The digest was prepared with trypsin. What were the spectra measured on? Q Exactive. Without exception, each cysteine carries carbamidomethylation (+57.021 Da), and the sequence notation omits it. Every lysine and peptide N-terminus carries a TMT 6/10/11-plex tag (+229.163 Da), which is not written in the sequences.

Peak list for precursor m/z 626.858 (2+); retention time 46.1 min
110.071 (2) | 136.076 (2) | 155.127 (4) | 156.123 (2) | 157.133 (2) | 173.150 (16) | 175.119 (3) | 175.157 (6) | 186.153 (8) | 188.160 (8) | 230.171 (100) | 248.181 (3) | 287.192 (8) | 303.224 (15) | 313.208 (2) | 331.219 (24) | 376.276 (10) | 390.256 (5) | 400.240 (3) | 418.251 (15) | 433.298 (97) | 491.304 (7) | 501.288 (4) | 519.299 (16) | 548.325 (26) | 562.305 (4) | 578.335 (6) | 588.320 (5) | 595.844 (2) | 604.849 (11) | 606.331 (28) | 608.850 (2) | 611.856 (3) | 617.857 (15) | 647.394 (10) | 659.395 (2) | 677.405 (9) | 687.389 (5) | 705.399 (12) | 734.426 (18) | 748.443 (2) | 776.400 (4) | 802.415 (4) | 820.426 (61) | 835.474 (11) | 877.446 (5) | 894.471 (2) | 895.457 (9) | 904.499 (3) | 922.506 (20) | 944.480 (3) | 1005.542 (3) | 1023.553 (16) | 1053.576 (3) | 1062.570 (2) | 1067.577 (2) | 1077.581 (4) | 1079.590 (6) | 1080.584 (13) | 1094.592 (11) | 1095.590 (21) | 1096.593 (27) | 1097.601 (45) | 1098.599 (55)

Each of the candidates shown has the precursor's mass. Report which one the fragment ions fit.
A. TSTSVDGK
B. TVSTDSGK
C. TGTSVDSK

TSTSVDGK, choice A.

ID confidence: very high, 99%
Fragment annotation:
  376.276 y1
  433.298 y2
  548.325 y3
  647.394 y4
  734.426 y5
  835.474 y6
  922.506 y7
  331.219 b1
  418.251 b2
  519.299 b3
  606.331 b4
  705.399 b5
  820.426 b6
  877.446 b7
  904.499 y7-H2O
  400.240 b2-H2O
  501.288 b3-H2O
  588.320 b4-H2O
  687.389 b5-H2O
  802.415 b6-H2O
  303.224 a1
  390.256 a2
  491.304 a3
  578.335 a4
  677.405 a5
  617.857 p-H2O 2+
  230.171 cleaved tag